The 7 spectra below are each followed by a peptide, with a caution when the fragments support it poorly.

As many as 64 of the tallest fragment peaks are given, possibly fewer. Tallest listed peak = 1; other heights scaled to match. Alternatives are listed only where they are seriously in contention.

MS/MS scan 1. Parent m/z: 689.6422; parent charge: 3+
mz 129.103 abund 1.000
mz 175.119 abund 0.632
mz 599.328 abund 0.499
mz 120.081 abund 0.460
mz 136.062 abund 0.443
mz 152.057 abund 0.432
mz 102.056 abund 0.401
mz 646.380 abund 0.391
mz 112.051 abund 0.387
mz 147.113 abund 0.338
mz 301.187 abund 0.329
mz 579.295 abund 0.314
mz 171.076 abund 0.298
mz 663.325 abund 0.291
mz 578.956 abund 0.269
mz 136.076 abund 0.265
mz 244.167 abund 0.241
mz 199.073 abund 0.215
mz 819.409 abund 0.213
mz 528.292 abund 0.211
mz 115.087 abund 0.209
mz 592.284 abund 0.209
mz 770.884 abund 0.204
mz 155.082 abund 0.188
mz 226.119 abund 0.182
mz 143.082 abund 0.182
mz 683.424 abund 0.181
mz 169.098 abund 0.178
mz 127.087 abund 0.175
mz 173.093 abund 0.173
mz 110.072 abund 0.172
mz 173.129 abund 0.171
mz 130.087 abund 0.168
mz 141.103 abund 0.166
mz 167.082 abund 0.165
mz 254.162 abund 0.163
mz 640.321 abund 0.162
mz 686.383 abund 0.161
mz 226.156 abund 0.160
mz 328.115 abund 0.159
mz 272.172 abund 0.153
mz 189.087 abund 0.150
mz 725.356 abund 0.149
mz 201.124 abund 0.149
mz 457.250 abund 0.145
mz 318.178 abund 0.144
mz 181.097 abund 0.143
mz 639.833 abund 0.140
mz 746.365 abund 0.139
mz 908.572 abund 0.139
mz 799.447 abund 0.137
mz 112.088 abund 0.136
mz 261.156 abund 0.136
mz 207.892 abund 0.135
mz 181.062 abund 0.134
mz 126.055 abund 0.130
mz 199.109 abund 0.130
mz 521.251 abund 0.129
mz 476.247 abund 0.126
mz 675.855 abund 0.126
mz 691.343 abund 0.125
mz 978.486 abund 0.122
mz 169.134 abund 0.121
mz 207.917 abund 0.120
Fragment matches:
y1: 147.113
y2: 261.156
y3: 318.178
y5: 476.247
y1-H2O: 129.103
y1-NH3: 130.087
b2-H2O: 199.073
b3-H2O: 328.115
b6-H2O: 725.356
a1: 102.056
a2: 189.087
Imm-R-NH3: 112.088
Imm-F: 120.081
Imm-Y: 136.076
Best candidate: ESELQRPYSQS(ph)GFSAGNK isolated at M+2
Probability correct: 20%
Alternatives: ES(ph)ELQRPYSQSGFSAGNK isolated at M+2 (15%); ESELQRPY(ph)SQSGFSAGNK isolated at M+2 (15%); ESELQRPYS(ph)QSGFSAGNK isolated at M+2 (10%); another sequence or form (40%)
The doubt is over which residue is modified.

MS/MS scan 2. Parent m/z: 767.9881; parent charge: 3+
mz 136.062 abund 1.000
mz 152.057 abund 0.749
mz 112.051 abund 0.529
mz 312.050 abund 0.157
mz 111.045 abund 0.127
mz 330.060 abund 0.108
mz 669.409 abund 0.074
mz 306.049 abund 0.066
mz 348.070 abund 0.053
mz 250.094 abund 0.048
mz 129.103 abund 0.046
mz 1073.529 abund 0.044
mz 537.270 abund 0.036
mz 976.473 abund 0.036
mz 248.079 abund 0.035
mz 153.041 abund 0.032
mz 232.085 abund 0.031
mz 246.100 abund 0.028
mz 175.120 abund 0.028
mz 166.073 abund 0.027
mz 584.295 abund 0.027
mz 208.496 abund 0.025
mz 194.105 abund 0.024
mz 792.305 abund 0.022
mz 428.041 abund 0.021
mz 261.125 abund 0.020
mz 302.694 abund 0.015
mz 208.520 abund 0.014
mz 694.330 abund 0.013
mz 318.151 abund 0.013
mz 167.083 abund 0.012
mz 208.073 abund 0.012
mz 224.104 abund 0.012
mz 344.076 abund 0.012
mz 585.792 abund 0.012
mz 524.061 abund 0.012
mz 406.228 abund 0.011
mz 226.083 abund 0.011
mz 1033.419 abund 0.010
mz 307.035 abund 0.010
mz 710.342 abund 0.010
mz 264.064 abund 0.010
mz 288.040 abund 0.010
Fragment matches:
y11: 976.473
y12: 1073.529
y12(2+): 537.270
y13(2+): 585.792
y1-H2O: 129.103
b8-H3PO4: 792.305
b11-H3PO4: 1033.419
Best candidate: S(ph)RPGSSS(ph)APSGPPPSSGASAASNK isolated at M+1
Probability correct: 10%
Alternatives: SRPGS(ph)SS(ph)APSGPPPSSGASAASNK isolated at M+1 (10%); S(ph)RPGSS(ph)SAPSGPPPSSGASAASNK isolated at M+1 (5%); SRPGSS(ph)S(ph)APSGPPPSSGASAASNK isolated at M+1 (5%); another sequence or form (70%)
The doubt is over which residue is modified.

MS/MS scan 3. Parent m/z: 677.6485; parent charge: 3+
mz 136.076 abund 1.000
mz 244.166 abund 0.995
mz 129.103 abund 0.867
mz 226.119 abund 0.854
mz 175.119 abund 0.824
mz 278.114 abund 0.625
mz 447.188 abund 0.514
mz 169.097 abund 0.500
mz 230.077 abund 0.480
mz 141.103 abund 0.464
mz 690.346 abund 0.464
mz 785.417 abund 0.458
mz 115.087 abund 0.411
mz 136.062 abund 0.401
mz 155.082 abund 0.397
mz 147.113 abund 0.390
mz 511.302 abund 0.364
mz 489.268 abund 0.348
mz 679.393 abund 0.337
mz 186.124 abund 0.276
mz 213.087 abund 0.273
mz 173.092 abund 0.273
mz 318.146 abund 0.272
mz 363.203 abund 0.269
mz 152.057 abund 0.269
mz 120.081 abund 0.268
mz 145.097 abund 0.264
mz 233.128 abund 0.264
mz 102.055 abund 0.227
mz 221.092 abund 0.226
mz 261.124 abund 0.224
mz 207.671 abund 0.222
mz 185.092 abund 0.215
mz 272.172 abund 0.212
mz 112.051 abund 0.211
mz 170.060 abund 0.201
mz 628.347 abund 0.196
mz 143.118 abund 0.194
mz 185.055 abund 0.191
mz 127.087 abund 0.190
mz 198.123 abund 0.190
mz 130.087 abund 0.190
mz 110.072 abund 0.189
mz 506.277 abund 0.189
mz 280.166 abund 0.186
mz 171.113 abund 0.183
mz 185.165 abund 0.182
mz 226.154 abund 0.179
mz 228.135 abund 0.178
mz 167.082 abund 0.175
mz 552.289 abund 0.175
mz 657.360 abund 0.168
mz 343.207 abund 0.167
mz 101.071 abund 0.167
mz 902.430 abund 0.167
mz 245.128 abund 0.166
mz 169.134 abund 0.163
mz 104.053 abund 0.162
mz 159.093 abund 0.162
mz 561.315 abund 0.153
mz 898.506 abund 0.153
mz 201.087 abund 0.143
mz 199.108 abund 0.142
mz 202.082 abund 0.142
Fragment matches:
y1: 147.113
y5: 489.268
b2: 230.077
y1-H2O: 129.103
y1-NH3: 130.087
y2-H2O: 186.124
y7-H3PO4: 657.360
y9-H3PO4: 785.417
y10-H3PO4: 898.506
a2: 202.082
Imm-Q: 101.071
Imm-Y: 136.076
Best candidate: DNYGPYVPQIGAVS(ph)PSTGK isolated at M+1
Probability correct: 90%
Calculated monoisotopic mass: 2028.9194 Da; Stretches of unproven order: D1-N2, Y3-S14, P15-G18

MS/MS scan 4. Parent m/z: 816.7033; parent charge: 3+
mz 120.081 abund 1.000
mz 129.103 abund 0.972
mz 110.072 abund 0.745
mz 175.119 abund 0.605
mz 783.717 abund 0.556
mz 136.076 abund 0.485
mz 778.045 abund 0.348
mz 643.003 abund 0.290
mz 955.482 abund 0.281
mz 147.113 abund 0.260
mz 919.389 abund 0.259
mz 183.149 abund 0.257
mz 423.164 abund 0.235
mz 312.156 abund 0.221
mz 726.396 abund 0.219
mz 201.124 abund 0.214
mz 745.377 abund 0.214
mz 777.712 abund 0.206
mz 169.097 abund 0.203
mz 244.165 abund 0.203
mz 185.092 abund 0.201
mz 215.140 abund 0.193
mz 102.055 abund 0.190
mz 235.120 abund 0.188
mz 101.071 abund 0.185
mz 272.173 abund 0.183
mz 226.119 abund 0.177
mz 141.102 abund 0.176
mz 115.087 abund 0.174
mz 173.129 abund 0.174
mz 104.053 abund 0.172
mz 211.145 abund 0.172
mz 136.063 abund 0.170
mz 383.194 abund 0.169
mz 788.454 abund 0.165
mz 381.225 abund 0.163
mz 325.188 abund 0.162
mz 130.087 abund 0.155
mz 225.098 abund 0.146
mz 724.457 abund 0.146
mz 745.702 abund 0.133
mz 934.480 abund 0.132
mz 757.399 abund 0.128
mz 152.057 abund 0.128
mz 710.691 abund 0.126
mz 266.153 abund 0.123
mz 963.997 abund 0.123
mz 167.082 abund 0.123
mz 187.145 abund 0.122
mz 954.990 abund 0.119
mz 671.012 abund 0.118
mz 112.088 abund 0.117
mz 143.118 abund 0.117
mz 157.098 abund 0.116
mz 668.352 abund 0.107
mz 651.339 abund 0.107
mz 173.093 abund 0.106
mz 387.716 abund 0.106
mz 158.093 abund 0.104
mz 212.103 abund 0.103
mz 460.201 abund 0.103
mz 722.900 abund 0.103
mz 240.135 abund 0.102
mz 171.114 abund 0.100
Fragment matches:
y1: 175.119
y6(2+): 387.716
y18(2+): 963.997
y1-NH3: 158.093
y6-NH3: 757.399
y18-H2O(2+): 954.990
y18-NH3(2+): 955.482
b4-H3PO4: 423.164
p-H3PO4(3+): 783.717
internal PGLG: 325.188
Imm-Q: 101.071
Imm-E: 102.055
Imm-H: 110.072
Imm-R-NH3: 112.088
Best candidate: DSHT(ph)PTSANRPGLGSDRVEQSR isolated at M+1
Probability correct: 30%
Alternatives: DS(ph)HTPTSANRPGLGSDRVEQSR isolated at M+1 (20%); another sequence or form (50%)
The doubt is over which residue is modified.

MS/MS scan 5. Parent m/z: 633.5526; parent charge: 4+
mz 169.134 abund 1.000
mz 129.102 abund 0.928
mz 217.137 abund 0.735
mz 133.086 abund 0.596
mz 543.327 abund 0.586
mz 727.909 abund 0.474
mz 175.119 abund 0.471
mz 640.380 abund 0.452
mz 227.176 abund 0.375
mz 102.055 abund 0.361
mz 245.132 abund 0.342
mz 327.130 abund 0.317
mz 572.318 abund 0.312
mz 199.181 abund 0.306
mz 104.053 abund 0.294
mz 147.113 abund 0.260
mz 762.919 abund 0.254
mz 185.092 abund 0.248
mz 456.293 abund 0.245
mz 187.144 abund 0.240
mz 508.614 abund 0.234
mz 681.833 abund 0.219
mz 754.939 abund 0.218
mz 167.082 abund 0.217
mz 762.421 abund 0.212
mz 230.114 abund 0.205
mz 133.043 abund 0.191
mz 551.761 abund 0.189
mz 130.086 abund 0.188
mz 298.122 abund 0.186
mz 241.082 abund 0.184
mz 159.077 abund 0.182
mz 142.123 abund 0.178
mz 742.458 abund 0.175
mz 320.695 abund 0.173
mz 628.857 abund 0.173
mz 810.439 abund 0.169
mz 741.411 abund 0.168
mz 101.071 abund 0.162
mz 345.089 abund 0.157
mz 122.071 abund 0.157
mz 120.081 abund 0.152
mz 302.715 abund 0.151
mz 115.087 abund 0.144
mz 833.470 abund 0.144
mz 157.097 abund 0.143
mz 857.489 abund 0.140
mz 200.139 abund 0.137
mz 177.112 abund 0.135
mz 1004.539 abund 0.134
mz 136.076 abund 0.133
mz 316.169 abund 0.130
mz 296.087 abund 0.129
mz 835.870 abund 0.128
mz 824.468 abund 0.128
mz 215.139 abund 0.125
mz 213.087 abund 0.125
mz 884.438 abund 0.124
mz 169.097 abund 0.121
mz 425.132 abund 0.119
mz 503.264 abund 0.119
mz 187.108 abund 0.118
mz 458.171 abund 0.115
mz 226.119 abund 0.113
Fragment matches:
y1: 175.119
y4: 456.293
y5: 543.327
y6: 640.380
y6(2+): 320.695
y14(2+): 754.939
b2: 215.139
a2: 187.144
Imm-M: 104.053
Imm-Y: 136.076
Best candidate: LTGTS(ph)PMSS(ph)PIRPGYGKPSPLAR isolated at M+1
Probability correct: 50%
Alternatives: LTGTS(ph)PMS(ph)SPIRPGYGKPSPLAR isolated at M+1 (15%); LTGTSPMS(ph)S(ph)PIRPGYGKPSPLAR isolated at M+1 (5%); another sequence or form (30%)
The doubt is over which residue is modified.

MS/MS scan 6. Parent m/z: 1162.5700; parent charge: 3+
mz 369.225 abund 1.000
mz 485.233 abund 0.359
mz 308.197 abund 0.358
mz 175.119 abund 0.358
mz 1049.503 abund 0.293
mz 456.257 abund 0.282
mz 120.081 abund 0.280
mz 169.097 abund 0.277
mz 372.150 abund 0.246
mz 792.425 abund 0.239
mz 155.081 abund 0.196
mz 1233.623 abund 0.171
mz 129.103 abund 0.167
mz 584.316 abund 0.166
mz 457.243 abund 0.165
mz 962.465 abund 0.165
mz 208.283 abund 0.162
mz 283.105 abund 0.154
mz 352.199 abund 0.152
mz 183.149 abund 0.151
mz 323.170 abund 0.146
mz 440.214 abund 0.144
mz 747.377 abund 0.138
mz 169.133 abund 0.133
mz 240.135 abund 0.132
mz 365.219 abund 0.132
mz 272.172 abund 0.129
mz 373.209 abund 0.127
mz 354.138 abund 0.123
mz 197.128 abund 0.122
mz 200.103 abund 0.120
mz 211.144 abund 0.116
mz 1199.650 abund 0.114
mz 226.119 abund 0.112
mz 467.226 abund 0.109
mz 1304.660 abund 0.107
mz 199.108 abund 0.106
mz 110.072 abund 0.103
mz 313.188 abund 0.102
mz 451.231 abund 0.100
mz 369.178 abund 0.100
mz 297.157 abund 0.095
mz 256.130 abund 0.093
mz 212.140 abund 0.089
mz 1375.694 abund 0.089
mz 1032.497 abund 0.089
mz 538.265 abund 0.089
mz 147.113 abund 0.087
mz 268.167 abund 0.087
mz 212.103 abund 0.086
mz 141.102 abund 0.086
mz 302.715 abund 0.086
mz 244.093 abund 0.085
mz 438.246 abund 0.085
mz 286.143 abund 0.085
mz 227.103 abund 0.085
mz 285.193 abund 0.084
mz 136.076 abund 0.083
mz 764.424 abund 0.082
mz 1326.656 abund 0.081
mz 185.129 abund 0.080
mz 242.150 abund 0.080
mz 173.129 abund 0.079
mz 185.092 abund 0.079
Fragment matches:
y1: 175.119
y2: 272.172
y3: 369.225
y4: 456.257
y6: 584.316
y7: 747.377
y9: 962.465
y10: 1049.503
y12: 1233.623
y13: 1304.660
y14: 1375.694
b3: 244.093
b5: 372.150
b6: 485.233
b9: 792.425
y3-NH3: 352.199
y4-H2O: 438.246
b4-H2O: 283.105
b5-H2O: 354.138
b6-H2O: 467.226
a6: 457.243
internal PG: 155.081
internal LP-CO: 183.149
internal SP: 185.092
internal AL: 185.129
internal AGA: 200.103
internal LP: 211.144
internal GPG: 212.103
internal PGA: 226.119
internal GAL: 242.150
internal ASP: 256.130
internal LPG: 268.167
internal LPP: 308.197
internal AGAL: 313.188
internal PLPG: 365.219
Imm-Y: 136.076
Best candidate: GDAGALPPLPGAGSQSAGPGVS(ph)ALAAALSNTYGASPPR isolated at M+2
Probability correct: 35%
Alternatives: GDAGALPPLPGAGS(ph)QSAGPGVSALAAALSNTYGASPPR isolated at M+2 (30%); GDAGALPPLPGAGSQS(ph)AGPGVSALAAALSNTYGASPPR isolated at M+2 (20%)
The doubt is over which residue is modified.

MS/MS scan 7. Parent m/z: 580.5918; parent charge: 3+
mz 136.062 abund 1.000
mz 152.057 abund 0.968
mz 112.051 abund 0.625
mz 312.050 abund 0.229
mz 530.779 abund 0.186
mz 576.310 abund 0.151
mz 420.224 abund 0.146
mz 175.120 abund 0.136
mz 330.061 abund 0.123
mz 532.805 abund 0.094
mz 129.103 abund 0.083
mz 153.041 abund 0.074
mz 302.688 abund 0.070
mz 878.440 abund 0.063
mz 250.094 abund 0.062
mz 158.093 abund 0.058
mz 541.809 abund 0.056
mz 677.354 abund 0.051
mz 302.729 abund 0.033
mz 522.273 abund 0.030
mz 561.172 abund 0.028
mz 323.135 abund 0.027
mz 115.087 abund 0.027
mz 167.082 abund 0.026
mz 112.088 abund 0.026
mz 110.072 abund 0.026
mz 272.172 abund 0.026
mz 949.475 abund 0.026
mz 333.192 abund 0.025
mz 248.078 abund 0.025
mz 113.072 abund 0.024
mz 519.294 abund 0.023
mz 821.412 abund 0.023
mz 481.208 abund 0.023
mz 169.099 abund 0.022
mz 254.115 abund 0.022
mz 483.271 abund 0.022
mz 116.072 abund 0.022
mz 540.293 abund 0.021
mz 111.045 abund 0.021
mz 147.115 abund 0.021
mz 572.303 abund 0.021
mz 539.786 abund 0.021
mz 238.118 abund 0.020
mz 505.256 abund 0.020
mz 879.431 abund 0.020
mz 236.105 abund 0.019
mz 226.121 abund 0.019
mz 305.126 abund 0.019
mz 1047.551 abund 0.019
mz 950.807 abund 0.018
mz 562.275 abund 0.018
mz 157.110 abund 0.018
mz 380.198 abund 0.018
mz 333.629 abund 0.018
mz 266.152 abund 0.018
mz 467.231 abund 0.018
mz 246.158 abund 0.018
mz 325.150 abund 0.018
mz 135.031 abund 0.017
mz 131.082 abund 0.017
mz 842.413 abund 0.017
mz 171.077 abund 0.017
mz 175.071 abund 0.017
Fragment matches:
y1: 175.120
y2: 246.158
y3: 333.192
y4: 420.224
y5: 519.294
y6: 576.310
y7: 677.354
y9: 821.412
y10: 878.440
y11: 949.475
y13(2+): 572.303
y1-H2O: 157.110
y1-NH3: 158.093
b4-H2O: 325.150
a2: 131.082
Imm-R-NH3: 112.088
Best candidate: ASSPSS(ph)PPAGGSTGVSSAR
Probability correct: 35%
Alternatives: ASS(ph)PSSPPAGGSTGVSSAR (30%); ASSPS(ph)SPPAGGSTGVSSAR (15%); AS(ph)SPSSPPAGGSTGVSSAR (10%)
The doubt is over which residue is modified.

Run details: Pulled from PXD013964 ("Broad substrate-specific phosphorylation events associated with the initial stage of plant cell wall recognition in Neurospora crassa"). The sample is from Neurospora crassa. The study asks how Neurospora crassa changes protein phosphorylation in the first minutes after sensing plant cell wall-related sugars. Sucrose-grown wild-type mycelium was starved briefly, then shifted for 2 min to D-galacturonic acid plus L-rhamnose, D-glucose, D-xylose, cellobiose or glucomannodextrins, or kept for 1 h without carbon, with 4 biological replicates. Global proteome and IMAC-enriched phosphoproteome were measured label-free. The sample was digested using trypsin. The instrument used was Q Exactive.